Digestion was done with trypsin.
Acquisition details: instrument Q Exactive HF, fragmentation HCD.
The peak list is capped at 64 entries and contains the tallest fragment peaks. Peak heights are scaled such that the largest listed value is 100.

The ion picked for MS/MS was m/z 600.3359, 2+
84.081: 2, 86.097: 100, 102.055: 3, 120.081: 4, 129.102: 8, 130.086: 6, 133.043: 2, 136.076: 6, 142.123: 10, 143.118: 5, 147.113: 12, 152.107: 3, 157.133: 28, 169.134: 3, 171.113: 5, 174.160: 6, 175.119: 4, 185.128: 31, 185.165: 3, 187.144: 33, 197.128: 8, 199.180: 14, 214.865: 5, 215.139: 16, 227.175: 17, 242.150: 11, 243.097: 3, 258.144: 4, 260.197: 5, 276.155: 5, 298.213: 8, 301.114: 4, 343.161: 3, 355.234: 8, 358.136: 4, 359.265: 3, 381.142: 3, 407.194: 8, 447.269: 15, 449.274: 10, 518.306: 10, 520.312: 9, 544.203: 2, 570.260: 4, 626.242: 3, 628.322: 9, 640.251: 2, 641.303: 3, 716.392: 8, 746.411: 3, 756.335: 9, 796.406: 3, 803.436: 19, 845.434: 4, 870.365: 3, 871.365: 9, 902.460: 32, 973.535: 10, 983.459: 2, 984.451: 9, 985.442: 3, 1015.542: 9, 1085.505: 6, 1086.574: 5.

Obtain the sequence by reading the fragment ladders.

Since the precursor at m/z 600.3359 has charge 2+, its neutral mass is 1198.657 Da.

Series: y; read from: C-terminus; start: water plus a proton (19.018):
y1 147.113: +128.095 = K
y2 260.197: +113.084 = L/I
y3 359.265: +99.068 = V
y? 716.392: +357.127 = a gap (residues unknown)
y? 845.434: +129.042 = E
y? 902.460: +57.026 = G
y? 1015.542: +113.082 = L/I
y? 1086.574: +71.032 = A
MH+ - last y ion: 113.09 = L/I

The b ladder begins at 1.007 (a proton) and is read from the N-terminus:
b2 185.128: +184.121 = a gap that may be A + L/I (this step gives no order)
b3 298.213: +113.085 = L/I
b4 355.234: +57.021 = G

Partial sequence: LALGE[357.127]VLK. L stands for leucine or isoleucine, which have the same mass.

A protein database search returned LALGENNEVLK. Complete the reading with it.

- NNE: calculated 357.128, observed 357.127
Whole peptide: calculated 1198.656 Da, measured 1198.657.

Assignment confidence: almost certain
Matched peaks: 147.113 y1 +K, 260.197 y2 +L, 359.265 y3 +V, 716.392 y6 +NNE, 845.434 y7 +E, 902.460 y8 +G, 1015.542 y9 +L, 1086.574 y10 +A, 185.128 b2 +LA, 298.213 b3 +L, 355.234 b4 +G, 129.102 y1-H2O, 130.086 y1-NH3, 157.133 a2, 143.118 LG-CO internal, 171.113 LG internal, 242.150 ALG internal, 301.114 GEN internal, 343.161 NEV internal, 358.136 ENN internal, 84.081 imm K-NH3, 86.097 imm L/I, 102.055 imm E